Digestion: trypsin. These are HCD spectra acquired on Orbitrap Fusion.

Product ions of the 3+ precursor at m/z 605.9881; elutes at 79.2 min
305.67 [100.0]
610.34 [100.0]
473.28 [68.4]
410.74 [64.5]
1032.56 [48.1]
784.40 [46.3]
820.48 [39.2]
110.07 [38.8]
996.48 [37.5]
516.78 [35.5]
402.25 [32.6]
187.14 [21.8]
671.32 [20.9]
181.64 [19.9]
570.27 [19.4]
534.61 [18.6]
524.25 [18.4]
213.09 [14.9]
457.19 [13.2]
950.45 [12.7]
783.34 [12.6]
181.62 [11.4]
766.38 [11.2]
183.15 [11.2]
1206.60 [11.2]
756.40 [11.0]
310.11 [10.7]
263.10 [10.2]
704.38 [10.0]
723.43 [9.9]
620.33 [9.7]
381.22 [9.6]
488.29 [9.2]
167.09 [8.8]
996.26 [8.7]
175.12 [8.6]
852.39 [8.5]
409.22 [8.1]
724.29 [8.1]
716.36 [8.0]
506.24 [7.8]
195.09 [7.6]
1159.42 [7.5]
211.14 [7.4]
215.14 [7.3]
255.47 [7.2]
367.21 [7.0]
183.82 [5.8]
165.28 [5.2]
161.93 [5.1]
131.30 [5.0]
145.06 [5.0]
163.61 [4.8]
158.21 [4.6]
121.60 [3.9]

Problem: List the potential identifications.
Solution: TLGHDFIPDPIHAGGLR
Confidence in the match: very high, 99%
Could also be: nothing close

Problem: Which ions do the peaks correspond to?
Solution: 175.12: y_1 | 402.25: y_4 | 473.28: y_5 | 610.34: y_6 | 305.67: y_6++ | 723.43: y_7 | 820.48: y_8 | 410.74: y_8++ | 1032.56: y_10 | 516.78: y_10++ | 704.38: y_13++ | 534.61: y_15+++ | 215.14: b_2 | 409.22: b_4 | 524.25: b_5 | 671.32: b_6 | 784.40: b_7 | 996.48: b_9 | 506.24: b_5-H2O | 187.14: a_2 | 381.22: a_4 | 756.40: a_7 | 167.09: internal-GH-CO | 183.15: internal-IP-CO | 195.09: internal-GH | 211.14: internal-IP | 213.09: internal-PD | 263.10: internal-DF | 310.11: internal-GHD | 457.19: internal-GHDF | 110.07: imm H